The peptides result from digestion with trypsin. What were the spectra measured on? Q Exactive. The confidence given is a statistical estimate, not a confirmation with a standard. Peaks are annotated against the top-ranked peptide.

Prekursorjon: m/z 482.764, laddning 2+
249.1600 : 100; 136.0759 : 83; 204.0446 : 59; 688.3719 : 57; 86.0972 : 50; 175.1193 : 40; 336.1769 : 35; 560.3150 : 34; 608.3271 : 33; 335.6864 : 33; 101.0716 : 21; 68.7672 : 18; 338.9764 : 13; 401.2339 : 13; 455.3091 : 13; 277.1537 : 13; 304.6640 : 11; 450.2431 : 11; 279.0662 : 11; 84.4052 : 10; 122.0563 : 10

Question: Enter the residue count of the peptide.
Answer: It has 8 residues.

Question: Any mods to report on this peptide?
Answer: Negative.

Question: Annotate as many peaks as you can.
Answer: 175.1193 -> y1 +R, 560.3150 -> y5, 688.3719 -> y6 +Q, 401.2339 -> y7(2+) +L, 277.1537 -> b2 +YL, 335.6864 -> y6-18(2+), 336.1769 -> y6-17(2+), 249.1600 -> a2, 86.0972 -> imm L/I, 101.0716 -> imm Q, 136.0759 -> imm Y

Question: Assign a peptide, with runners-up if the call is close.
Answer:
1. YLQAEGKR - 98%

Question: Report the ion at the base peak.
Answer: The signal at m/z 249.1600 is annotated a2: the first 2 residues (YL), charge 1+, minus CO.

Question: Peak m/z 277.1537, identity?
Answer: Peak at m/z 277.1537, assigned b2: the first 2 residues (YL), charge 1+.

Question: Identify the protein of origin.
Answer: endopeptidase La (PA4576, Q9HVK8), residues 79 to 86.

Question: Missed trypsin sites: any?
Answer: The missed-cleavage count is 1, with no cut after K7.